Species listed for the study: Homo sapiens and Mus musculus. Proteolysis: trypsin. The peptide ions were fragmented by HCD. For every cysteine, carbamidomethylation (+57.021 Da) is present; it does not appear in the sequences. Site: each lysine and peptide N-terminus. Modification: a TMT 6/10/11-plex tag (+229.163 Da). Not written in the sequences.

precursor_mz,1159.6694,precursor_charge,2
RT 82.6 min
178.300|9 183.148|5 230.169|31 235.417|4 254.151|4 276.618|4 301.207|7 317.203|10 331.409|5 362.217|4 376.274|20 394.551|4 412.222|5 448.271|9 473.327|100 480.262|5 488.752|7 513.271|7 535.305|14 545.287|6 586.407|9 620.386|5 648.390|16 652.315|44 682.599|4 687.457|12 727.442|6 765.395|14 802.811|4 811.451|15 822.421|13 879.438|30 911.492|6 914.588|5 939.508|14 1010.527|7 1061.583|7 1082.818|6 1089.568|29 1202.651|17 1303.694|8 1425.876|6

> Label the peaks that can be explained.
230.169 cleaved tag
317.203 b1
376.274 y1
473.327 y2
480.262 b2
586.407 y3
652.315 b4
687.457 y4
765.395 b5
822.421 b6
879.438 b7
914.588 y6
1061.583 a9
1089.568 b9
1202.651 b10
1303.694 b11

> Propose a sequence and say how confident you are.
SYGDLGGPIITTQVTIPK
Posterior probability: 99%

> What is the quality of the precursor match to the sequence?
Theory gives m/z 1159.6722; the error is then -2.4 ppm.

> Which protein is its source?
Heterogeneous nuclear ribonucleoprotein K (HNRNPK, P61978, Homo sapiens), residues 379 to 396; number of other genes with the same peptide: 1.